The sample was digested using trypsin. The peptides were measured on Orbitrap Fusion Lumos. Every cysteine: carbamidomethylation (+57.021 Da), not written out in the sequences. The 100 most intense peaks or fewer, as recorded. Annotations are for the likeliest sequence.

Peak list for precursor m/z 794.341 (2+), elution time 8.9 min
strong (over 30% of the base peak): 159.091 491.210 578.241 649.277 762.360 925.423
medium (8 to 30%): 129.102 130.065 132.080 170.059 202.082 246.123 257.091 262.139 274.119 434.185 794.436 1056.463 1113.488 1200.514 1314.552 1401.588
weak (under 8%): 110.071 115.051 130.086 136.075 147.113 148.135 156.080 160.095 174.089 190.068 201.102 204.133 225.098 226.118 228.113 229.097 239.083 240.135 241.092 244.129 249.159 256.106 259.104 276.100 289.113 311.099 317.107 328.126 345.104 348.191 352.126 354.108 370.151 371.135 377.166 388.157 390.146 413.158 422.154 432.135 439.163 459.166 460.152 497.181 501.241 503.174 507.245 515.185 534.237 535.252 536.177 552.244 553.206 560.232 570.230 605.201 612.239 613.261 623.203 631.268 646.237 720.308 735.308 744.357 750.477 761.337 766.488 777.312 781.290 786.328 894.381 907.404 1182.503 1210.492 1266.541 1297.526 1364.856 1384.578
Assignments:
| m/z | ion |
|---|---|
| 147.113 | y1 |
| 262.139 | y2 |
| 377.166 | y3 |
| 434.185 | y4 |
| 491.210 | y5 |
| 578.241 | y6 |
| 649.277 | y7 |
| 762.360 | y8 |
| 925.423 | y9 |
| 1056.463 | y10 |
| 1113.488 | y11 |
| 1200.514 | y12 |
| 1314.552 | y13 |
| 1401.588 | y14 |
| 274.119 | b2 |
| 388.157 | b3 |
| 129.102 | y1-H2O |
| 130.086 | y1-NH3 |
| 244.129 | y2-H2O |
| 560.232 | y6-H2O |
| 631.268 | y7-H2O |
| 744.357 | y8-H2O |
| 907.404 | y9-H2O |
| 1182.503 | y12-H2O |
| 1297.526 | y13-NH3 |
| 1384.578 | y14-NH3 |
| 256.106 | b2-H2O |
| 370.151 | b3-H2O |
| 371.135 | b3-NH3 |
| 515.185 | b5-NH3 |
| 646.237 | b6-NH3 |
| 246.123 | a2 |
| 115.051 | internal-GG |
| 174.089 | internal-SN-CO |
| 202.082 | internal-SN |
| 241.092 | internal-NSG-H2O |
| 259.104 | internal-NSG |
| 276.100 | internal-SGM |
| 289.113 | internal-SNS |
| 317.107 | internal-SGGD |
| 345.104 | internal-GGDD |
| 348.191 | internal-YLA |
| 390.146 | internal-NSGM |
| 439.163 | internal-SGMY |
| 136.075 | Imm-Y |
| 159.091 | Imm-W |
| 160.095 | Imm-W isotope |
ID: WSNSGMYLASGGDDK
How sure: 99%
Modifications: none | Monoisotopic mass: 1586.6671 Da | Matched intensity: 74% | Bond coverage: 14 of 14 | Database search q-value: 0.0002 | Observed mass: 1586.667 Da | Stretches of unproven order: none